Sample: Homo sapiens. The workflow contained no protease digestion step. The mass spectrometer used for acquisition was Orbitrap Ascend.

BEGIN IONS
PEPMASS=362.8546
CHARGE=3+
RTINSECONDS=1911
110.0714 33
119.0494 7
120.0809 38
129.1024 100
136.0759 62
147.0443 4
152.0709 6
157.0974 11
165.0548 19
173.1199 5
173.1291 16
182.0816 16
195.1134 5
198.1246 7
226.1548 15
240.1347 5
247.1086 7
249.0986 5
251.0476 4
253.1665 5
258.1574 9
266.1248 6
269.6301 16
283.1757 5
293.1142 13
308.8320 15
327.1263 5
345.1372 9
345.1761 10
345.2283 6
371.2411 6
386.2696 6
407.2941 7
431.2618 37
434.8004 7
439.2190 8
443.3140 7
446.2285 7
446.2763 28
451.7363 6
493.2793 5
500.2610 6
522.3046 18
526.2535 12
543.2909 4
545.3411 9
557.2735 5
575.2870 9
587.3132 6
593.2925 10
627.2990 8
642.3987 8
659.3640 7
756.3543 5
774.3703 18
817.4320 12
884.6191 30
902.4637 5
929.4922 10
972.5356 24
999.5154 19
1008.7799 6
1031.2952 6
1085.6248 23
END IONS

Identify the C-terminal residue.
Tyrosine, written Y.

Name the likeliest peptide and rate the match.
SPKFTSKEY
Certainty: 99%

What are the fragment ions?
  182.0816 y1 +Y
  439.2190 y3 +KE
  526.2535 y4 +S
  627.2990 y5 +T
  774.3703 y6 +F
  902.4637 y7 +K
  451.7363 y7++
  999.5154 y8 +P
  500.2610 y8++
  157.0974 b3++ +SPK
  293.1142 y2-H2O
  756.3543 y6-H2O
  543.2909 b5-H2O
  345.1761 internal SKE
  446.2285 internal TSKE
  120.0809 imm(F)
  136.0759 imm(Y)

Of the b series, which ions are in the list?
b3.

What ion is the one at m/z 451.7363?
m/z 451.7363, ion y7++, the last 7 residues (KFTSKEY), charge 2+.